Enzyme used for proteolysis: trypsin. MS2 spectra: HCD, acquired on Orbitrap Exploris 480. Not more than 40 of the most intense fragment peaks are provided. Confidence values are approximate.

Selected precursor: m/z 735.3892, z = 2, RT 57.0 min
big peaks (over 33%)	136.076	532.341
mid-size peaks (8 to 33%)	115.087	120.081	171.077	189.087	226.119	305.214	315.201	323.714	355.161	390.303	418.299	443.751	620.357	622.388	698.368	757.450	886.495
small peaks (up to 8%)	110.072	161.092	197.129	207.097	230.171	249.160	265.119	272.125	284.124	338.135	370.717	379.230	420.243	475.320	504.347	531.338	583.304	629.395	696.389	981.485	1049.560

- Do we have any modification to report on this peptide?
  Yes, the peptide has a TMTpro tag on the N-terminus.

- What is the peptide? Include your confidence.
  [TMTpro]-LNPQEYLTST
Est. probability: 0.99
Could also be: none close

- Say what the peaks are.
  207.097 y2 | 418.299 b1 | 532.341 b2 | 629.395 b3 | 757.450 b4 | 886.495 b5 | 1049.560 b6 | 189.087 y2-18 | 390.303 a1 | 504.347 a2 | 226.119 int(PQ) | 355.161 int(PQE) | 136.076 imm. Y | 305.214 whole tag

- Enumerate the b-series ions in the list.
  b1, b2, b3, b4, b5 and b6.

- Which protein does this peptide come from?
  SWI/SNF complex subunit SMARCC1 (SMARCC1, Q92922), residues 500 to 509 (shared; other genes: 1).